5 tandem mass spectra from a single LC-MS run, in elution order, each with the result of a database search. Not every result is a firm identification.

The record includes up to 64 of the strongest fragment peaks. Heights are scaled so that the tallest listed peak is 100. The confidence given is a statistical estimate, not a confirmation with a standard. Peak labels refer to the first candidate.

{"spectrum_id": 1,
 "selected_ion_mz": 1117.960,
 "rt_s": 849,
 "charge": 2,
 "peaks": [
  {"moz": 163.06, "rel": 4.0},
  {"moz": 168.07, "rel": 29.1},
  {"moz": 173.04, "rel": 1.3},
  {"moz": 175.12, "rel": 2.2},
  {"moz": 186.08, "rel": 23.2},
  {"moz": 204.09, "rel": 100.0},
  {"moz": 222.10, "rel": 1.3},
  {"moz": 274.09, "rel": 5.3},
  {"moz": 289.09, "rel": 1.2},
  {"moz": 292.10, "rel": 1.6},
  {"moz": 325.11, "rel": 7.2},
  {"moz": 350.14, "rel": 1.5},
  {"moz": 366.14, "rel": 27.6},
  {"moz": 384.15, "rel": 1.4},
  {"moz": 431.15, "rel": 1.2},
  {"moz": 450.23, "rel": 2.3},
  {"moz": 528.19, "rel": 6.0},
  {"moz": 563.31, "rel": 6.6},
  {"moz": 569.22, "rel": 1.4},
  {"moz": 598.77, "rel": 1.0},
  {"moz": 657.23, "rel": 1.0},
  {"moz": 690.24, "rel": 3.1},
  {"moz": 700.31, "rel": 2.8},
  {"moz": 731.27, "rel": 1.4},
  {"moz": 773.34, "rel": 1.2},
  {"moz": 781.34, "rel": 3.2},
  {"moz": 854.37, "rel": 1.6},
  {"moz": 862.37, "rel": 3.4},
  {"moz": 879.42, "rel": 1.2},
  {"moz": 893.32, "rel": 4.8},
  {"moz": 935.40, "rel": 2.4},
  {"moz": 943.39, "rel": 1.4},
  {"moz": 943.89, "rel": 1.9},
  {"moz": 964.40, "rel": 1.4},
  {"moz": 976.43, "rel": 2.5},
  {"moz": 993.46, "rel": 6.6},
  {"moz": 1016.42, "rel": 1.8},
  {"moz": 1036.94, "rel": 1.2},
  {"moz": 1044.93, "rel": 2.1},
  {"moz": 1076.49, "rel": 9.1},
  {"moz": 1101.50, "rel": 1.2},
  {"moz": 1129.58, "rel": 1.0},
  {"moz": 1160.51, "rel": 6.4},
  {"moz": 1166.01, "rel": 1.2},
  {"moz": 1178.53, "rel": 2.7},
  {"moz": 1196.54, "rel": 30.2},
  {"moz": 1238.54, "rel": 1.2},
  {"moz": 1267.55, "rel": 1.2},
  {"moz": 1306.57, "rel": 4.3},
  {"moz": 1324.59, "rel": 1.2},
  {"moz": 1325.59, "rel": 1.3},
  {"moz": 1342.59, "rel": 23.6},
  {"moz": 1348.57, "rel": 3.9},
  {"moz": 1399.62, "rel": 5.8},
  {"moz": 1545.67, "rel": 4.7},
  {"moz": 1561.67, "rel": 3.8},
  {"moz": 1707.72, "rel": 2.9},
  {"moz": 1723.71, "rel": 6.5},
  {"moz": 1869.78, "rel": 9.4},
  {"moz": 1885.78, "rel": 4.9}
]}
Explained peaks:
y1 +R	175.12
y4 +SST	450.23
y5 +I	563.31
y8 +NSD	879.42
b4	431.15
ox HexNAc-2H2O	168.07
ox HexNAc-H2O	186.08
ox HexNAc	204.09
ox HexHexNAc	366.14
ox Hex2HexNAc	528.19
Y1 2+	598.77
Y2 2+	700.31
Y2+Fuc 2+	773.34
Y3 2+	781.34
Y4 2+	862.37
Y5 2+	943.39
Y0	993.46
Y1	1196.54
Y1+Fuc	1342.59
Y2	1399.62
Y2+Fuc	1545.67
Y3	1561.67
Y4	1723.71
Y5	1885.78
Y5 2+ M+1	943.89
Candidate sequences: {"NNSDISSTR, glycosylated (about 1241 Da of glycan, composition uncertain)": "90%"}

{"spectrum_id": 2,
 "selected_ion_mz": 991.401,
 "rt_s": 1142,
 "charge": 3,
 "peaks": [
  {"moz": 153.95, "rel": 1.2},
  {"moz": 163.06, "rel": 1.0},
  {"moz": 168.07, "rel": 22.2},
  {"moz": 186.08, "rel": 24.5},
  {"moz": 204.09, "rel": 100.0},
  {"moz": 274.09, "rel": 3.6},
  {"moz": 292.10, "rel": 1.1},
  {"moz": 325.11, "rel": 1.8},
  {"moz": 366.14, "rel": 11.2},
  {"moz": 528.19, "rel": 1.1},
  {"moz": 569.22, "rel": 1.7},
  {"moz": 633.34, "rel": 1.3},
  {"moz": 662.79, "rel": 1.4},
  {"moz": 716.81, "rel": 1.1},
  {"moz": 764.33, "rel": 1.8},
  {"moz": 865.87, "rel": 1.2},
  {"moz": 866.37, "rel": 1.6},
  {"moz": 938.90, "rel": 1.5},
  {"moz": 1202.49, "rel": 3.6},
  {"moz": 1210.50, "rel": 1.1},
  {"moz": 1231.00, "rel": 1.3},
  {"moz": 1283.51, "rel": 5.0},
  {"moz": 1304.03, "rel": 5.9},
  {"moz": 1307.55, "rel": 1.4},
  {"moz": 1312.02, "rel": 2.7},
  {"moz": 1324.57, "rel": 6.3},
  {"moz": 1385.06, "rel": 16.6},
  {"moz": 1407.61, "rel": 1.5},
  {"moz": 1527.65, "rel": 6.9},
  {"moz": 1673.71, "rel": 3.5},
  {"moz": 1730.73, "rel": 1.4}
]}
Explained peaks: no assignments
Candidate sequences: unassigned

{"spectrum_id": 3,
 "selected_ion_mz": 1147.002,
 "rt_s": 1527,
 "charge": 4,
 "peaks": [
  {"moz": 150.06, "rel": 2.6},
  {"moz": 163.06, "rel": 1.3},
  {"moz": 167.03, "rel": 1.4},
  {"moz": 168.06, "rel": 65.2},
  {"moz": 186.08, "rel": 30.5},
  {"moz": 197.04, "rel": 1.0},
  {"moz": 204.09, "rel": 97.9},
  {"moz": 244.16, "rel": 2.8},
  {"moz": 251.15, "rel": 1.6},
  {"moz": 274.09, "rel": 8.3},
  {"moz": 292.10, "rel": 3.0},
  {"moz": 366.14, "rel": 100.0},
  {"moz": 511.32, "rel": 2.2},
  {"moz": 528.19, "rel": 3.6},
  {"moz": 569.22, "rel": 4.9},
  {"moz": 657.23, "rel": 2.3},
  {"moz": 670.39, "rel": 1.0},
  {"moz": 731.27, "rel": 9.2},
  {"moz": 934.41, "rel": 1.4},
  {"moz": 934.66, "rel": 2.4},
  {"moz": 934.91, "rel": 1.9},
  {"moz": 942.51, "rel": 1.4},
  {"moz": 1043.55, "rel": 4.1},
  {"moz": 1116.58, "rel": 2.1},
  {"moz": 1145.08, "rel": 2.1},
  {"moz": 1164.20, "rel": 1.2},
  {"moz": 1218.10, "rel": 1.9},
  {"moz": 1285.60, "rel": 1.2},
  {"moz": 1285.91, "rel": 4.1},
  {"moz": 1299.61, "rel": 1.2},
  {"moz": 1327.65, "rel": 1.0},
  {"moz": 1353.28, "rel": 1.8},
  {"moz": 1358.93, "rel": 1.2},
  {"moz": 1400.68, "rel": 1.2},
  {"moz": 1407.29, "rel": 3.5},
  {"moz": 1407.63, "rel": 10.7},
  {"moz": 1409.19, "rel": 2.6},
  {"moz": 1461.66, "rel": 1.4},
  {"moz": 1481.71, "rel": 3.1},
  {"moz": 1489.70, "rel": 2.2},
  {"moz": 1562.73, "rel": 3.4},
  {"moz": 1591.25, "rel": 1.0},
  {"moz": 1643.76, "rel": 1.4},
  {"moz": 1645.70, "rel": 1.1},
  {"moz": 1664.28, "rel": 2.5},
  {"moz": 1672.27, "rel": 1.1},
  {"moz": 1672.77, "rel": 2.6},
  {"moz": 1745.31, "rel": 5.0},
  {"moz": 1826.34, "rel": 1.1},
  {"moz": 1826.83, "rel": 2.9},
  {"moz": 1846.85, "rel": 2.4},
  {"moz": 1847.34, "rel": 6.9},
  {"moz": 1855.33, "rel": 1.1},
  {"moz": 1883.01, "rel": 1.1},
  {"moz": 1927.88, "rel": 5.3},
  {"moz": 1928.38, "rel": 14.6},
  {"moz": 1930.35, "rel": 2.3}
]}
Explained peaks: no assignments
Candidate sequences: unassigned

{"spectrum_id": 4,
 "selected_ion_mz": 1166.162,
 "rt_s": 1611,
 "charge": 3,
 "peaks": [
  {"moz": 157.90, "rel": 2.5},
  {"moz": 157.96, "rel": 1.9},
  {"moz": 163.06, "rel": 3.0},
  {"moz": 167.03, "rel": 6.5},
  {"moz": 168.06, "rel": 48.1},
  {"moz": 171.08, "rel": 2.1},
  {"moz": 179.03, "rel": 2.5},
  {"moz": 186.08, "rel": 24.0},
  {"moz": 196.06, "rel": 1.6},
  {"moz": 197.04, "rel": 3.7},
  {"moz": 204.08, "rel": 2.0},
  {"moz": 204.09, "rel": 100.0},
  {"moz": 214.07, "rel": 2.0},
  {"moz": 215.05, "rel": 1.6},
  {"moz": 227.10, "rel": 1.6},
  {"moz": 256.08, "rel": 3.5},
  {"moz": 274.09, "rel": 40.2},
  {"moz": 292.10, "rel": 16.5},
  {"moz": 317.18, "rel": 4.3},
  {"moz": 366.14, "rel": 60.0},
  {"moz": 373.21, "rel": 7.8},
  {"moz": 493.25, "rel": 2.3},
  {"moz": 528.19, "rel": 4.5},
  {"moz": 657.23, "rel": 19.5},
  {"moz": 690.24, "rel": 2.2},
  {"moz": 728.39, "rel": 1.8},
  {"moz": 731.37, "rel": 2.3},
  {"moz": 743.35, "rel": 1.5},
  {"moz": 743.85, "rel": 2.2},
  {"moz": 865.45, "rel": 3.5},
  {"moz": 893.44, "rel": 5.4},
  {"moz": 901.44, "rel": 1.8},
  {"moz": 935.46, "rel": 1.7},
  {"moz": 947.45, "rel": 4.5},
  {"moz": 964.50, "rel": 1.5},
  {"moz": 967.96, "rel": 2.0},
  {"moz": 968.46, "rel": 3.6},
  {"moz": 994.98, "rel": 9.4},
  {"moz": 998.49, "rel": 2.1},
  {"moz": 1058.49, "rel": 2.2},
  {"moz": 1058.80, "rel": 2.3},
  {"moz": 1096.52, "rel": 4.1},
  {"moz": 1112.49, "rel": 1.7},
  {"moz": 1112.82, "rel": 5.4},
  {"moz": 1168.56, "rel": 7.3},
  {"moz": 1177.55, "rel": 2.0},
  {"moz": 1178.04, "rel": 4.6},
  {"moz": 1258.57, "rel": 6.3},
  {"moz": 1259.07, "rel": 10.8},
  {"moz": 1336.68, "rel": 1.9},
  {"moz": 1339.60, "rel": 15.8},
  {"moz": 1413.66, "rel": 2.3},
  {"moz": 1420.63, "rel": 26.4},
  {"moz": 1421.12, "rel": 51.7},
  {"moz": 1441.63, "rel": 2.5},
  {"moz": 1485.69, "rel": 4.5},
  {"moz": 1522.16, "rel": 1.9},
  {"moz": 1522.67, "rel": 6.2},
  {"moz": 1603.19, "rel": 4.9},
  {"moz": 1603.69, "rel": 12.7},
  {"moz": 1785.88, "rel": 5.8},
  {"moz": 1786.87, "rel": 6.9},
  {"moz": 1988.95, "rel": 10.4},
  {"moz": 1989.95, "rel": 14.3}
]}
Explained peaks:
y3 +PEK	373.21
y6 +NLQ	728.39
y7 +H	865.45
y12	1336.68
b10	1058.49
b13 +NLQ	1413.66
ox HexNAc-2H2O	168.06
ox HexNAc-H2O	186.08
ox HexNAc	204.09
ox NeuAc-H2O	274.09
ox NeuAc	292.10
ox HexHexNAc	366.14
ox Hex2HexNAc	528.19
ox HexHexNAcNeuAc	657.23
Y0 2+	893.44
Y1 2+	994.98
Y2 2+	1096.52
Y3 2+	1177.55
Y4 2+	1258.57
Y5 2+	1339.60
Y0	1785.88
Y1	1988.95
int. PE	227.10
int. HNLQ	493.25
Y3 2+ M+1	1178.04
Y4 2+ M+1	1259.07
Y0 M+1	1786.87
Y1 M+1	1989.95
Candidate sequences: {"N[Glycan:HexNAc3Hex5NeuAc1]STFGSVEVHNLQPEK": "90%"}

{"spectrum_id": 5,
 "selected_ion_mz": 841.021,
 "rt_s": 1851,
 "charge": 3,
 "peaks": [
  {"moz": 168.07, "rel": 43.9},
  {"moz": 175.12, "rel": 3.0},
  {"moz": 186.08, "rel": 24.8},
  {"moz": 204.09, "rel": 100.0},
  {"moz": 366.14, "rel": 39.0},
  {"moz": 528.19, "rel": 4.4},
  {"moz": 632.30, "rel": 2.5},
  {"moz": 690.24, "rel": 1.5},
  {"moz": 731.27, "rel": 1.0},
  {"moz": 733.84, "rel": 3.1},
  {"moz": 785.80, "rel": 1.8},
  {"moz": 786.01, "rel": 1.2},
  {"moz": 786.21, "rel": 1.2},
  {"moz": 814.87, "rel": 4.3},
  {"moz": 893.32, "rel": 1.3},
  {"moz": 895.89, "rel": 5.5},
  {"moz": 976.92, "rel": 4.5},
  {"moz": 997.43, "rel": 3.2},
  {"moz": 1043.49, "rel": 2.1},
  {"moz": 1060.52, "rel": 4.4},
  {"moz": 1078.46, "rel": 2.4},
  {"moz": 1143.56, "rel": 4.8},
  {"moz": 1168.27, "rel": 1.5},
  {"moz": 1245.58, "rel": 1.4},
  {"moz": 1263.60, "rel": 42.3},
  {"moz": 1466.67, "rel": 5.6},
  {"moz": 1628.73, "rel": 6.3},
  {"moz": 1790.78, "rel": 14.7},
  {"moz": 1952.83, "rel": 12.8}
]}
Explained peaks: no assignments
Candidate sequences: no confident match

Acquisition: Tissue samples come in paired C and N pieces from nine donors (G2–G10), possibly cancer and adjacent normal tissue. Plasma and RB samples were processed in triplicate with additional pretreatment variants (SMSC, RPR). The enzyme used for digestion was trypsin. Frag. method: HCD.